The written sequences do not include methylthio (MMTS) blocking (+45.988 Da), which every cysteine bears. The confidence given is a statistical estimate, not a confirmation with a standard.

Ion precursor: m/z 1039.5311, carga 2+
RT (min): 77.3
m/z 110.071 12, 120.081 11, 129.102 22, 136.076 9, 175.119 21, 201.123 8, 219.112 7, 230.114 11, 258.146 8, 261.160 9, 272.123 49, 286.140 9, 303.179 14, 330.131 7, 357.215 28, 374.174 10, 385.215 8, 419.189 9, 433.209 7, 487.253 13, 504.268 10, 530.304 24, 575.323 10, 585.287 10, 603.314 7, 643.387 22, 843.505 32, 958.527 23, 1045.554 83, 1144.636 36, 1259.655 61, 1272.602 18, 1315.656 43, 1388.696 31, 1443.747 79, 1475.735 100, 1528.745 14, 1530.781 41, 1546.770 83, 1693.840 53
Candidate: VGDIFASEDVSDTVLNIQR (prob. 90%)
Calculated mass: 2077.0328 Da
Precursor mass error: +7.2 ppm
Share of listed intensity explained: 73%
Bond coverage: 14 of 18
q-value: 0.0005
Precursor neutral mass: 2077.048 Da
Cleavage: one end was not made by the enzyme
Stretches of unproven order: V1-D3, T13-V14, N16-I17
Assigned peaks:
ion	m/z
F immonium	120.081
a2	129.102
y1	175.119
internal TV	201.123
internal FA	219.112
internal IF	261.160
b3	272.123
internal GDI	286.140
y2	303.179
a4	357.215
b4	385.215
internal GDIF	433.209
y4	530.304
a6	575.323
b6	603.314
y5	643.387
y7	843.505
y8	958.527
y9	1045.554
y10	1144.636
y11	1259.655
y12	1388.696
y13	1475.735
y14-18	1528.745
y14	1546.770
y15	1693.840

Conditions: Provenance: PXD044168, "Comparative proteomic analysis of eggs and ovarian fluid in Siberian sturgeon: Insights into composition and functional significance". Source species: Acipenser baerii. Cleaved with trypsin. What were the spectra measured on? Orbitrap Exploris 480.